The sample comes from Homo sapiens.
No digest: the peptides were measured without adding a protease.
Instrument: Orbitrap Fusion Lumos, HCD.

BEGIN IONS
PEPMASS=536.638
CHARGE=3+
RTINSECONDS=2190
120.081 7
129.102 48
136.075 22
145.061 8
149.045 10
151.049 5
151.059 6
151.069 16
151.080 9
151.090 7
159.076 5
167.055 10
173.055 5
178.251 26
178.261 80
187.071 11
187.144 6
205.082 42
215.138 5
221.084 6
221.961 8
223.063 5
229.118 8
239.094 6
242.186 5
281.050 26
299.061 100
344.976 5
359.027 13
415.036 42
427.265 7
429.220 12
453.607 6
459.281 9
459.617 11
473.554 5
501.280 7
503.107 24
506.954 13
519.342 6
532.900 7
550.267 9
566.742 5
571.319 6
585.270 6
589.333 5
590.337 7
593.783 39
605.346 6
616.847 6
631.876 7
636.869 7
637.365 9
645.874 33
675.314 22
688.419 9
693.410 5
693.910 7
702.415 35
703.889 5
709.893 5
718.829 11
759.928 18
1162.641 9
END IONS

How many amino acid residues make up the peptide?
Residue count: 14.

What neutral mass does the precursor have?
Using (m/z − 1.00728) × 3, the mass is 1606.892 Da.

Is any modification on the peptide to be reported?
No, nothing to report.

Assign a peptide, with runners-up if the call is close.
KLNAYKTKETLLDA
Confidence: 99%

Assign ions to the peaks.
imm. Y = 136.075; y2-H2O = 187.071; y2 = 205.082; b2 = 242.186; b4 = 427.265; y9-NH3++ = 501.280; b10++ = 589.333; b11-H2O++ = 636.869; b11-NH3++ = 637.365; b11++ = 645.874; b12-H2O++ = 693.410; b12-H2O++ isotope = 693.910; b12++ = 702.415; b13++ = 759.928